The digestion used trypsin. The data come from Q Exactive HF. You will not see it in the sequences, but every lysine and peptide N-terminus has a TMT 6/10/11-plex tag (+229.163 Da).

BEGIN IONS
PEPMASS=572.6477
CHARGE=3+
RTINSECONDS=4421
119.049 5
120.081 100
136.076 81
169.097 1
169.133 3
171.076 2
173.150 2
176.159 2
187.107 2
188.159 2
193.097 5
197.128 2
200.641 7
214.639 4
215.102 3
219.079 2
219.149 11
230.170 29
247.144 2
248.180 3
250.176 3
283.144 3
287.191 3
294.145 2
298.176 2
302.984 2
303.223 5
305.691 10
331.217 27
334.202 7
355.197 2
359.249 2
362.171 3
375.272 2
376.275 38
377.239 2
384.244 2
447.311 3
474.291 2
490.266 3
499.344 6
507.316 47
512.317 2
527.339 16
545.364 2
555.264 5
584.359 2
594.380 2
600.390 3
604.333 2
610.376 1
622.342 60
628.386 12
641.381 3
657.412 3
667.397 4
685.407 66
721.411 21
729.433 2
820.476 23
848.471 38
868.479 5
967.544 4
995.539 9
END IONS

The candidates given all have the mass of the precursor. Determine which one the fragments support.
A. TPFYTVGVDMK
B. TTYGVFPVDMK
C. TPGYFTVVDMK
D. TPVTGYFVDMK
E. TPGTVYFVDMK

D
The number of matched b and y ions is 6 for A, 6 for B, 7 for C, 11 for D and 9 for E.

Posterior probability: 99%
Ions assigned: 376.275 -> y1 | 507.316 -> y2 | 622.342 -> y3 | 721.411 -> y4 | 868.479 -> y5 | 331.217 -> b1 | 527.339 -> b3 | 628.386 -> b4 | 685.407 -> b5 | 848.471 -> b6 | 995.539 -> b7 | 359.249 -> y1-NH3 | 604.333 -> y3-H2O | 610.376 -> b4-H2O | 667.397 -> b5-H2O | 303.223 -> a1 | 499.344 -> a3 | 600.390 -> a4 | 657.412 -> a5 | 820.476 -> a6 | 967.544 -> a7 | 169.133 -> internal-PV-CO | 187.107 -> internal-VD-CO | 197.128 -> internal-PV | 215.102 -> internal-VD | 219.149 -> internal-FV-CO | 247.144 -> internal-FV | 298.176 -> internal-PVT | 355.197 -> internal-PVTG | 362.171 -> internal-FVD | 120.081 -> imm(F) | 136.076 -> imm(Y) | 230.170 -> cleaved tag